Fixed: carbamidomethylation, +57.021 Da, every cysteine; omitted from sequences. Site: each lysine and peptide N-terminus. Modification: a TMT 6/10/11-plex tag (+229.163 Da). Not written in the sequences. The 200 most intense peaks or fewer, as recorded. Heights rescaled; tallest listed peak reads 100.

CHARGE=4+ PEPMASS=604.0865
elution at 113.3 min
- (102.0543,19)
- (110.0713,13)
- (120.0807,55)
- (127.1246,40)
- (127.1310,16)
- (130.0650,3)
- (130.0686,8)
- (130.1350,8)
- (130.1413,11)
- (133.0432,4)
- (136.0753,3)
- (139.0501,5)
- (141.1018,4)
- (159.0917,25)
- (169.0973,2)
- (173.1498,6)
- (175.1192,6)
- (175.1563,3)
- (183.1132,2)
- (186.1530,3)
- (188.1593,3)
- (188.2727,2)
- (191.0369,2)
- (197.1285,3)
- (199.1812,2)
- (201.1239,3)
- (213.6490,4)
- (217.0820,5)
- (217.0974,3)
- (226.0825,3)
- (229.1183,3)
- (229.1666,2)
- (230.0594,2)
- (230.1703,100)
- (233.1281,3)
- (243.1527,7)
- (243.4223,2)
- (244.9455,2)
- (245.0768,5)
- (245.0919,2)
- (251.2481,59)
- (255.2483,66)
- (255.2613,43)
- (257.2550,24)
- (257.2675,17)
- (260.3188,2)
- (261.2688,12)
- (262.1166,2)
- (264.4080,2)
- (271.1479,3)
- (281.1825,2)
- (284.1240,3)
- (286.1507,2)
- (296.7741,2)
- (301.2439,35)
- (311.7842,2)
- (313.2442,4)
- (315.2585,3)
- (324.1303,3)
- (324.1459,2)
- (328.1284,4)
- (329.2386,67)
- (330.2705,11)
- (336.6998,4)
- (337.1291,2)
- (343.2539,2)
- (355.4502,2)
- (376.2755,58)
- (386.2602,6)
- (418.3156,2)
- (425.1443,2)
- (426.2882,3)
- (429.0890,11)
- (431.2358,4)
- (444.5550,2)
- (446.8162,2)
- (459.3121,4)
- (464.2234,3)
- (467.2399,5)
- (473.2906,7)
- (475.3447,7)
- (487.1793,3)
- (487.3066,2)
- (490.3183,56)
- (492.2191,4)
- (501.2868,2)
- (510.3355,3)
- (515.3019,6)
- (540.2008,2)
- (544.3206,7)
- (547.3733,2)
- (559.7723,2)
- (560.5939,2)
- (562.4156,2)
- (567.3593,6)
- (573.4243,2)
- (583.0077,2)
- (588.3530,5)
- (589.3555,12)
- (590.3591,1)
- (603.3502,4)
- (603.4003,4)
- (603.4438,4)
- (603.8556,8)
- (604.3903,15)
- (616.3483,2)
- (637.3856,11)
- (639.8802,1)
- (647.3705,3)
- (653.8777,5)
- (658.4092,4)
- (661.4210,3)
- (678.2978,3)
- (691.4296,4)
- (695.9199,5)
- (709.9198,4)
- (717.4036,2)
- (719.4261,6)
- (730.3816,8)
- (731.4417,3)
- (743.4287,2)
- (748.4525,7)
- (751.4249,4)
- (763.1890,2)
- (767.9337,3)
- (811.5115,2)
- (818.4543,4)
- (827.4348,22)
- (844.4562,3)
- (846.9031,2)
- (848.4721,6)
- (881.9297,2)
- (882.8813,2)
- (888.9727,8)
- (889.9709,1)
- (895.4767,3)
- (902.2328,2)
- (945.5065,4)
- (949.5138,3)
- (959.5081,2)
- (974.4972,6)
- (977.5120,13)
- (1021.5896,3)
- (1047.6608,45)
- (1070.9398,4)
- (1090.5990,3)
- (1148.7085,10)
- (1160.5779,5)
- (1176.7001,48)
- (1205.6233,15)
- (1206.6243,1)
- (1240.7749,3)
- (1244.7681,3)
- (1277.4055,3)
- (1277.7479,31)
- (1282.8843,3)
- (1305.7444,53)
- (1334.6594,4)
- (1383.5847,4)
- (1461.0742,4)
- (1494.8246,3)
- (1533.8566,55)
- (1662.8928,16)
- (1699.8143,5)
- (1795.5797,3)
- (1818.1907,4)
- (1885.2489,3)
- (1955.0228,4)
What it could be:
1. VPYTKEELDENFNK - very high, 99%
Chemical formula: C101[13C]12H176N21[15N]3O33; Intensity explained: 54%; Cleavages seen: 12 of 13; Precursor neutral mass: 2412.317 Da; Residues whose order the peaks leave open: T4-K5
Peaks accounted for:
imm E	102.0543
imm F	120.0807
reporter ion	127.1246
reporter ion	127.1310
reporter ion	130.1350
reporter ion	130.1413
imm Y	136.0753
int. LD-CO	201.1239
int. DE-CO	217.0820
int. LD	229.1183
tag ion	230.1703
int. DE	245.0768
int. NF	262.1166
a(1)	301.2439
b(1)	329.2386
y(1)	376.2755
b(2)	426.2882
int. TK	459.3121
y(2)-NH3	473.2906
int. KE	487.3066
y(2)	490.3183
int. TKE	588.3530
b(3)	589.3555
b(3)+i	590.3591
int. KEE	616.3483
y(3)	637.3856
b(8)^2	709.9198
int. PYTK	719.4261
y(4)	751.4249
int. PYTKE	848.4721
b(11)^2	888.9727
int. PYTKEE	977.5120
b(5)	1047.6608
a(6)	1148.7085
b(6)	1176.7001
a(7)	1277.7479
b(7)	1305.7444
b(9)	1533.8566
b(10)	1662.8928

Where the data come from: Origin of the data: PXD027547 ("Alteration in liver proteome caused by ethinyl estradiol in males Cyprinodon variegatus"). Organism(s): Cyprinodon variegatus. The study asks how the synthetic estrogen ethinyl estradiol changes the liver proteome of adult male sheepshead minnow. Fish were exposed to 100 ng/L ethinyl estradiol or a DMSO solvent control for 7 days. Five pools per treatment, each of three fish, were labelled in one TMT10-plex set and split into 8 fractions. Recorded for this sample: run type: fraction series; material: liver; sex: male; TMT mix: 5 ethinyl estradiol 100 ng/L pools and 5 solvent control (DMSO) pools; time: 7 days exposure. The digesting enzyme was trypsin. Data were collected on LTQ Orbitrap Elite.